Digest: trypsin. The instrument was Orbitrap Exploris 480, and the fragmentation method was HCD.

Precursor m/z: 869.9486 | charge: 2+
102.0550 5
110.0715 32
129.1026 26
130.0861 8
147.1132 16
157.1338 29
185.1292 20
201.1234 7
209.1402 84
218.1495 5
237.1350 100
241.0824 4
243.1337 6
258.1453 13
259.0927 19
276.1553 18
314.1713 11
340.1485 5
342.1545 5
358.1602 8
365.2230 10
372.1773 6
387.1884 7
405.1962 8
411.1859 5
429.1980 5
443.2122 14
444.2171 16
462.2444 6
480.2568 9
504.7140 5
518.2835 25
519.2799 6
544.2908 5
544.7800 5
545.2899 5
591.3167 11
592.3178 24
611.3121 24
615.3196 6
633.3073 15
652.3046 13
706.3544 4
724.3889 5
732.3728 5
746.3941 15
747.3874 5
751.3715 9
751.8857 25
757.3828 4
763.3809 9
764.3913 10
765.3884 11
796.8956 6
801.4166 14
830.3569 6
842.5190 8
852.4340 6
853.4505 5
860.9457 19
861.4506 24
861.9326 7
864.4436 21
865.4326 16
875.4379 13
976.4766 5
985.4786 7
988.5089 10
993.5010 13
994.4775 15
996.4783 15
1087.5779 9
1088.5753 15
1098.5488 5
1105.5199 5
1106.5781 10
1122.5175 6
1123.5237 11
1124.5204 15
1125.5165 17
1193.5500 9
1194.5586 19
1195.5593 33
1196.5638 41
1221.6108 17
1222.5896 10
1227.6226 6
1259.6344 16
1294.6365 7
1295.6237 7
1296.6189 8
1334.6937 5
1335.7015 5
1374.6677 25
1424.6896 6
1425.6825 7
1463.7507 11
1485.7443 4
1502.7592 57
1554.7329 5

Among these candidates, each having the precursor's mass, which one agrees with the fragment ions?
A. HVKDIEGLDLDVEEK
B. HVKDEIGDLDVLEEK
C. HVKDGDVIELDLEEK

Answer: C
The b and y ions that match come to 15 for A, 18 for B and 29 for C.

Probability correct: 0.99
Matched peaks: 147.1132 (y1) | 276.1553 (y2) | 405.1962 (y3) | 518.2835 (y4) | 633.3073 (y5) | 746.3941 (y6) | 875.4379 (y7) | 988.5089 (y8) | 1087.5779 (y9) | 544.2908 (y9^2) | 1259.6344 (y11) | 1374.6677 (y12) | 1502.7592 (y13) | 751.8857 (y13^2) | 801.4166 (y14^2) | 237.1350 (b2) | 365.2230 (b3) | 480.2568 (b4) | 652.3046 (b6) | 751.3715 (b7) | 864.4436 (b8) | 993.5010 (b9) | 1106.5781 (b10) | 1221.6108 (b11) | 611.3121 (b11^2) | 1334.6937 (b12) | 1463.7507 (b13) | 732.3728 (b13^2) | 796.8956 (b14^2) | 129.1026 (y1-18) | 130.0861 (y1-17) | 258.1453 (y2-18) | 387.1884 (y3-18) | 1485.7443 (y13-17) | 462.2444 (b4-18) | 976.4766 (b9-17) | 1088.5753 (b10-18) | 545.2899 (b10-17^2) | 209.1402 (a2) | 860.9457 (p-18^2) | 241.0824 (int EE-18) | 243.1337 (int IE) | 259.0927 (int EE) | 340.1485 (int ELD-18) | 358.1602 (int ELD) | 372.1773 (int LEE) | 102.0550 (imm. E) | 110.0715 (imm. H) | 861.4506 (p-18^2 iso1) | 1335.7015 (b12 iso1)